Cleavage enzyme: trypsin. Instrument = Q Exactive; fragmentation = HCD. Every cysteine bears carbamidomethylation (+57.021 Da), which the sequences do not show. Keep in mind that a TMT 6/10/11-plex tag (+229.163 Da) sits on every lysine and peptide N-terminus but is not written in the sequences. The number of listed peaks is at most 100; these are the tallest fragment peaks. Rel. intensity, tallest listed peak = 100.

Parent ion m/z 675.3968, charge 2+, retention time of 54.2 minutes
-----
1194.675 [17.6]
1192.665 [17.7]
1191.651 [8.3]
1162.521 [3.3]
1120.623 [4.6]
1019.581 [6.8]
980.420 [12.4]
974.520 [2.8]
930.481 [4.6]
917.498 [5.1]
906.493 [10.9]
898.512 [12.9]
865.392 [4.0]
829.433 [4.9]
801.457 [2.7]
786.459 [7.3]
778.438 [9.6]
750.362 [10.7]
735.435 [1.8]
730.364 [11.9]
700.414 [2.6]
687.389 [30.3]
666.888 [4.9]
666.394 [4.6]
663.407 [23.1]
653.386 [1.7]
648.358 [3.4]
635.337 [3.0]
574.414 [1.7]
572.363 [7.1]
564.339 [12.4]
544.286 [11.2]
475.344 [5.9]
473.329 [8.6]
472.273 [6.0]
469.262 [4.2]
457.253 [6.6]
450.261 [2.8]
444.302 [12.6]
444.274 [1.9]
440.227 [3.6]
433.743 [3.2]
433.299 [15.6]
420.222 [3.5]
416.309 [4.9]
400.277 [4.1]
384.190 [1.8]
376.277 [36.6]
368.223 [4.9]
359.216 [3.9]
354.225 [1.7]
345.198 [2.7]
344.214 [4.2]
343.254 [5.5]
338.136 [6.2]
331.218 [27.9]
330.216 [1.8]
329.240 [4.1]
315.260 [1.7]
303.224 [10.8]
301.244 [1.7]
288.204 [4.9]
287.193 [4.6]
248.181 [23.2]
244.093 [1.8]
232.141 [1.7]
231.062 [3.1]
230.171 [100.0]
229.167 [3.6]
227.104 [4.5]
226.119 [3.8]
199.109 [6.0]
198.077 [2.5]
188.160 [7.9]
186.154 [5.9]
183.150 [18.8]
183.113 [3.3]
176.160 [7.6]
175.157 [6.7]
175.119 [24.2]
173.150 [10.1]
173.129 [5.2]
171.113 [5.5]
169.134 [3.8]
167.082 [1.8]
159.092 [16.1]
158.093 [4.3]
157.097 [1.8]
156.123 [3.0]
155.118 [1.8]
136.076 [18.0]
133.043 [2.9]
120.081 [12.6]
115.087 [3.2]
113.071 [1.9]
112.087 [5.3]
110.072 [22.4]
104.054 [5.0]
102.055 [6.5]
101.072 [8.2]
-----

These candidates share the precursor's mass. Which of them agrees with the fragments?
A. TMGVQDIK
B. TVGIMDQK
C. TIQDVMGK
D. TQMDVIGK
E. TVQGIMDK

Choice C, TIQDVMGK.

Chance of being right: 0.99
Peaks accounted for: 230.171 cleaved tag; 376.277 y1; 687.389 b4; 331.218 b1; 663.407 y4; 433.299 y2; 444.302 b2; 564.339 y3; 906.493 y6; 303.224 a1; 778.438 y5; 101.072 imm(Q); 786.459 b5; 572.363 b3; 1019.581 y7; 917.498 b6; 104.054 imm(M); 416.309 a2; 666.888 parent-NH3++; 666.394 parent-H2O++; 974.520 b7